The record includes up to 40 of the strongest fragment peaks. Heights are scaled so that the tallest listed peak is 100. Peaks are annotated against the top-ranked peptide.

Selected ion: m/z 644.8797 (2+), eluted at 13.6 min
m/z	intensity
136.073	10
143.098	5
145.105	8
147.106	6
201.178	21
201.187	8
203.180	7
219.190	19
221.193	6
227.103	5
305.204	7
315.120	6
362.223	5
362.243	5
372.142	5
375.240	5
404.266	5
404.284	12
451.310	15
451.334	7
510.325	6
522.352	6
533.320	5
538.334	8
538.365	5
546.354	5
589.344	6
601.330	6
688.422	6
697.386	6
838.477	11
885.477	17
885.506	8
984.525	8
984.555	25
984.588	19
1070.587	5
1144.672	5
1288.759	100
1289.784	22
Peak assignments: y3 +LSR = 375.240 | y5 +PE = 601.330 | y8 +ANV = 885.477 | b1 +(itraq8)-V = 404.284 | b4 +ANV = 688.422 | p = 1288.759
Peptide: (itraq8)-VANVPELSR [90%]
Modifications: an iTRAQ 8-plex tag on the N-terminus
Precursor mass error: -0.4 ppm
Matched intensity: 33%
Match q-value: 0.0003
Protein match: Methionine gamma-lyase (Ahy_B09g097316, A0A444XPF7)
Protein's organism: Arachis hypogaea

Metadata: Source organism: Arachis hypogaea. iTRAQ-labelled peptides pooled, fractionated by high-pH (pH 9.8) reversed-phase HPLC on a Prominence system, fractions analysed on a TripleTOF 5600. The sample: run type: fraction series; material: shell; extract: high-pH reversed-phase peptide fraction; itraq channels: mixed treatment conditions. Enzymatic digestion was performed using trypsin. Source instrument: TripleTOF 5600.